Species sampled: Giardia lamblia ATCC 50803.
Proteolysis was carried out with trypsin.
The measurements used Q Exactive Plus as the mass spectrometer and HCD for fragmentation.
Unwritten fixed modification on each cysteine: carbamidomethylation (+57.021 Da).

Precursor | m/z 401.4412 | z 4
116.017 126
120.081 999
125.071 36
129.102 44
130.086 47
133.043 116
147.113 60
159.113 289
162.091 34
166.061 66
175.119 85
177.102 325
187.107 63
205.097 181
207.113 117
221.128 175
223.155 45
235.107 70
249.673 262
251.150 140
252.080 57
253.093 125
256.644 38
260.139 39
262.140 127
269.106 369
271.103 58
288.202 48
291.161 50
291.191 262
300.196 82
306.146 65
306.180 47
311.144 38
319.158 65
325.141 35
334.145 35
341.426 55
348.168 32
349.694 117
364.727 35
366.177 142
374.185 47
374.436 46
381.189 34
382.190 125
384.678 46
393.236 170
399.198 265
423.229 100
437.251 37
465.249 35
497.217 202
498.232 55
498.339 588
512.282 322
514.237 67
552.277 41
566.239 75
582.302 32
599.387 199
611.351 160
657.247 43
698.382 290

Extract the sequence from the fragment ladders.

Neutral precursor mass: 1601.736 Da, from m/z 401.4412 at charge 4+.

With water plus a proton (19.018) as the starting point, the y ladder from the C-terminus reads:
y1 147.113: +128.095 = K
y2 262.140: +115.027 = D
y3 399.198: +137.058 = H
y4 512.282: +113.084 = L/I
y5 611.351: +99.069 = V
y6 698.382: +87.031 = S
Difference between MH+ and the last y ion: 904.36 = an unresolved gap

b series | from N-terminus | start H+ (1.007):
b2 269.106: +268.099 = possibly H + M
b3 382.190: +113.084 = L/I
b4 497.217: +115.027 = D
b5 657.247: +160.030 = C(+57.02)

Across the two ladders, b 657.247 to the complement of y 698.382: 248.12 = possibly F + T

Result: [268.099]LDC[248.12]SVLHDK, incomplete where a mass is shown. Read L as L or I.

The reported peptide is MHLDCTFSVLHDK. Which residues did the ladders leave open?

- MH: calculated 268.099, observed 268.099
- TF: calculated 248.116, observed 248.12
The peptide's calculated mass is 1601.733 Da.

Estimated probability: 99%
Fragment assignments: imm. F at 120.081, y1-H2O at 129.102, y1-NH3 at 130.086, imm. C(cam) at 133.043, y1 at 147.113, SV-CO internal at 159.113, SV internal at 187.107, FS-CO internal at 207.113, HL-CO internal at 223.155, FS internal at 235.107, HL internal at 251.150, HD internal at 253.093, y4++ at 256.644, y2 at 262.140, b2 at 269.106, y10++++ at 306.146, y5++ at 306.180, y6++ at 349.694, HLD internal at 366.177, y3-H2O at 381.189, b3 at 382.190, y3 at 399.198, y7++ at 423.229, SVLH internal at 437.251, VLHD internal at 465.249, b4 at 497.217, y4 at 512.282, y5 at 611.351, b5 at 657.247, y6 at 698.382